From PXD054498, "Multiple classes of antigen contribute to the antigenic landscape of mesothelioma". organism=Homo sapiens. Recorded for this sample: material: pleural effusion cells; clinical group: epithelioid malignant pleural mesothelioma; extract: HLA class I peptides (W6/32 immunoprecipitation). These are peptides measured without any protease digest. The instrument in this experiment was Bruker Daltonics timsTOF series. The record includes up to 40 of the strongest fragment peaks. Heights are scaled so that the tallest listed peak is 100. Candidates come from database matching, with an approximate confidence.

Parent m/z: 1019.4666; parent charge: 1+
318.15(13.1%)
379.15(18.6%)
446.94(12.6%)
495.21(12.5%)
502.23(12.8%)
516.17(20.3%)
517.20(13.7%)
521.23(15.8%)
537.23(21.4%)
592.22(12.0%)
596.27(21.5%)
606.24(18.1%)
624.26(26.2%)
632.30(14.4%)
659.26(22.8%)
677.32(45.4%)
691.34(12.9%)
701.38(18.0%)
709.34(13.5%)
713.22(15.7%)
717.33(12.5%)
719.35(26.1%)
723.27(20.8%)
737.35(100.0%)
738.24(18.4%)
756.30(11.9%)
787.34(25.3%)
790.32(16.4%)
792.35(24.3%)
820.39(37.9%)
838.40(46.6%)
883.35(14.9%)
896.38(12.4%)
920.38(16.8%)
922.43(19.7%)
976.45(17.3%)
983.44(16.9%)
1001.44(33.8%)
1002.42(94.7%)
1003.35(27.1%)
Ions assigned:
677.32 → y6
792.35 → y7 +D
537.23 → b5
624.26 → b6 +S
737.35 → b7 +I
838.40 → b8 +T
606.24 → b6-H2O
719.35 → b7-H2O
820.39 → b8-H2O
596.27 → a6
1001.44 → p-H2O
1002.42 → p-NH3
Leading candidate: NIDHGSITY [almost certain]
PTMs: none
Explained intensity: 52%
Backbone bonds with an ion: 6 of 8
Species: Homo sapiens
Precursor neutral mass: 1018.459 Da
Residues whose order the peaks leave open: N1-I2, H4-G5